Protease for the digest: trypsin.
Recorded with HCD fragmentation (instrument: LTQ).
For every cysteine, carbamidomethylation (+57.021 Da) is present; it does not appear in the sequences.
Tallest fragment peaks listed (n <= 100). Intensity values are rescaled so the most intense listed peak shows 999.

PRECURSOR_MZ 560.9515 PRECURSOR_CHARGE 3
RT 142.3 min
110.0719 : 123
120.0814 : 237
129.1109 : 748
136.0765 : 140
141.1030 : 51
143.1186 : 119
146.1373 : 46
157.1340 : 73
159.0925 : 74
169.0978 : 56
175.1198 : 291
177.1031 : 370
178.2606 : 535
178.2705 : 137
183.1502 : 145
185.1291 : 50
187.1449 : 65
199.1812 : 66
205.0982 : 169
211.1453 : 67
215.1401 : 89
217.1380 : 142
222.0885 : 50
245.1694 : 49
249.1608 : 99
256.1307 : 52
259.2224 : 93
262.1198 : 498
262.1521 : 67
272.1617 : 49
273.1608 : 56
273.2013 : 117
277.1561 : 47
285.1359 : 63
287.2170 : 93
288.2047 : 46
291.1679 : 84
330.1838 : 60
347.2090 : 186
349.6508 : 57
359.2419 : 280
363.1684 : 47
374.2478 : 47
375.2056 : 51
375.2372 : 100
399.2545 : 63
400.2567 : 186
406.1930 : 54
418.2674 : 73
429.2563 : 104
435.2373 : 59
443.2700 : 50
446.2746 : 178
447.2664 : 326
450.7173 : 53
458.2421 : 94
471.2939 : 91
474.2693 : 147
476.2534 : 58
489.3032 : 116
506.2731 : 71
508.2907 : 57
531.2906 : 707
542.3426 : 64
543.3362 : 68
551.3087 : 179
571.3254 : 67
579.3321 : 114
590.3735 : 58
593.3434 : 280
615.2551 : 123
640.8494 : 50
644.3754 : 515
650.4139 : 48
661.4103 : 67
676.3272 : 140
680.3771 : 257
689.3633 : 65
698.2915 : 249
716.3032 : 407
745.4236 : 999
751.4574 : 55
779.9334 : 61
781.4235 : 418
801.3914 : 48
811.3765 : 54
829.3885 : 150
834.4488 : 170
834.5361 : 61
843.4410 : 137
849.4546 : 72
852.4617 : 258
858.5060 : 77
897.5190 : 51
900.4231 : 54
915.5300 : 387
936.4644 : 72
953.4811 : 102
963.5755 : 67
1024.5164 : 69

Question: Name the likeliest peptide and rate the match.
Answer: HFAGSDTLATSFALSR
Conf.: 99%

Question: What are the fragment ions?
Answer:
- 781.4235: y7
- 716.3032: b7
- 175.1198: y1
- 593.3434: y5
- 852.4617: y8
- 680.3771: y6
- 698.2915: b7-H2O
- 120.0814: immonium F
- 446.2746: y4
- 834.4488: y8-H2O
- 829.3885: b8
- 474.2693: y9-H2O++
- 615.2551: b6
- 110.0719: immonium H
- 375.2372: y3
- 262.1521: y2
- 285.1359: b2
- 349.6508: b7-H2O++
- 406.1930: b8-H2O++
- 811.3765: b8-H2O
- 900.4231: b9
- 450.7173: b9++
- 272.1617: int(ALS)
- 801.3914: a8
- 363.1684: int(FAGS)

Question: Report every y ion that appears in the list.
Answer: y1, y2, y3, y4, y5, y6, y7 and y8.